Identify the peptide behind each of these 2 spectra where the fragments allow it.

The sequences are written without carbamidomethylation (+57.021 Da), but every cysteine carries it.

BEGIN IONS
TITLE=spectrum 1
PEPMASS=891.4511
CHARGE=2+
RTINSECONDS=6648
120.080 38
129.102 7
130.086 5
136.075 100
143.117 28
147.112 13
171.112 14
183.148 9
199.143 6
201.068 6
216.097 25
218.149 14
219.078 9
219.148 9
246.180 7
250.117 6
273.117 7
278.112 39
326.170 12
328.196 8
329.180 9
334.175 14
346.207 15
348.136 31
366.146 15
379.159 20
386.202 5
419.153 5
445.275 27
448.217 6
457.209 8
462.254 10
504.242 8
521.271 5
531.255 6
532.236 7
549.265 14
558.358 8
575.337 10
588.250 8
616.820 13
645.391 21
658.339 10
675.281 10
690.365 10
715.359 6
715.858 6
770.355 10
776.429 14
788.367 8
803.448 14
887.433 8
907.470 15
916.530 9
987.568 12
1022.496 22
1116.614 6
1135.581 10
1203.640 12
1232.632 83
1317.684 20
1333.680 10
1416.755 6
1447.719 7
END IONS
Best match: MSFVNSEAILDITDVK
Estimated probability: 99%
Bond coverage: 13 of 15
Peak identities: 147.112 -> y(1) | 246.180 -> y(2) | 462.254 -> y(4) | 575.337 -> y(5) | 690.365 -> y(6) | 803.448 -> y(7) | 916.530 -> y(8) | 987.568 -> y(9) | 1116.614 -> y(10) | 1203.640 -> y(11) | 1317.684 -> y(12) | 1416.755 -> y(13) | 219.078 -> b(2) | 366.146 -> b(3) | 129.102 -> y(1)-H2O | 130.086 -> y(1)-NH3 | 201.068 -> b(2)-H2O | 348.136 -> b(3)-H2O | 120.080 -> imm. F
Probable co-eluting peptide: GIYNTPLDMMSIVQAK/2 at m/z 890.95, with 171.112 -> b(2) | 218.149 -> y(2) | 334.175 -> b(3) | 346.207 -> y(3) | 445.275 -> y(4) | 448.217 -> b(4) | 549.265 -> b(5) | 558.358 -> y(5) | 645.391 -> y(6) | 776.429 -> y(7) | 907.470 -> y(8) | 1022.496 -> y(9) | 1135.581 -> y(10) | 1232.632 -> y(11) | 1333.680 -> y(12) | 1447.719 -> y(13)

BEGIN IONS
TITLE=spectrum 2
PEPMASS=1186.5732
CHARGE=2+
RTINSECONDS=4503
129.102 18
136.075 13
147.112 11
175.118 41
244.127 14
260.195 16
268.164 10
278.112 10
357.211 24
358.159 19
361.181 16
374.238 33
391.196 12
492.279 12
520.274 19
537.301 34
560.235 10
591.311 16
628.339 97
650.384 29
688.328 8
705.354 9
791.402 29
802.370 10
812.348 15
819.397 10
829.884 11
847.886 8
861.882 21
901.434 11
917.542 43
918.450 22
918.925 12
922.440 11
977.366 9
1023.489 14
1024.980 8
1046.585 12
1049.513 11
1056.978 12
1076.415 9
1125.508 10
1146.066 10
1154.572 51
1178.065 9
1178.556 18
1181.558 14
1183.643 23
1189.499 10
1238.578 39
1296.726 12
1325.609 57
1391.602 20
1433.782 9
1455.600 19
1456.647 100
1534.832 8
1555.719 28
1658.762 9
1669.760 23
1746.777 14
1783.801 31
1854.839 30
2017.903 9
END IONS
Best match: IEDMAMM(ox)THLHEPAVLYNLK
Estimated probability: 65%
Other candidates: IEDMAM(ox)MTHLHEPAVLYNLK (30%)
Same sequence; the site is what is uncertain.
Peak identities (top candidate): 147.112 -> y(1) | 260.195 -> y(2) | 374.238 -> y(3) | 537.301 -> y(4) | 650.384 -> y(5) | 917.542 -> y(8) | 1046.585 -> y(9) | 1183.643 -> y(10) | 1296.726 -> y(11) | 1433.782 -> y(12) | 1534.832 -> y(13) | 358.159 -> b(3) | 560.235 -> b(5) | 1076.415 -> b(9) | 1189.499 -> b(10) | 1455.600 -> b(12) | 812.348 -> b(14)^2 | 861.882 -> b(15)^2 | 1056.978 -> b(18)^2 | 129.102 -> y(1)-H2O | 357.211 -> y(3)-NH3 | 520.274 -> y(4)-NH3 | 1125.508 -> b(10)-CH4SO | 1391.602 -> b(12)-CH4SO | 1658.762 -> b(15)-CH4SO | 1154.572 -> precursor-CH4SO^2 | 1178.065 -> precursor-NH3^2 | 268.164 -> PAV internal | 391.196 -> LYN internal | 136.075 -> imm. Y
Probable co-eluting peptide: KDLYANNVMSGGTTMYPGIADR/2 at m/z 1187.56, with 175.118 -> y(1) | 244.127 -> b(2) | 361.181 -> y(3) | 591.311 -> b(5) | 628.339 -> y(6) | 705.354 -> b(6) | 791.402 -> y(7) | 819.397 -> b(7) | 922.440 -> y(8) | 1023.489 -> y(9) | 1181.558 -> y(11) | 1238.578 -> y(12) | 1325.609 -> y(13) | 1456.647 -> y(14) | 1555.719 -> y(15) | 1669.760 -> y(16) | 1746.777 -> b(16) | 1783.801 -> y(17) | 1854.839 -> y(18) | 2017.903 -> y(19)

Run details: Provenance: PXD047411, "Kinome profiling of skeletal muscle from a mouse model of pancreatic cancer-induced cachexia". The sample originates from Mus musculus. The study examines how pancreatic cancer-induced cachexia changes the active kinome of skeletal muscle. Mice received orthotopic pancreatic cancer cells or a sham surgery. Quadriceps muscle was collected when tumour-bearing mice showed cachexia and was profiled by kinase inhibitor bead enrichment and LC-MS/MS. Sample details: strain: C57BL/6J; material: quadriceps muscle; extract: multiplexed kinase inhibitor bead enrichment. Proteolysis: trypsin. For these measurements the instrument was Q Exactive HF and fragmentation was done by HCD.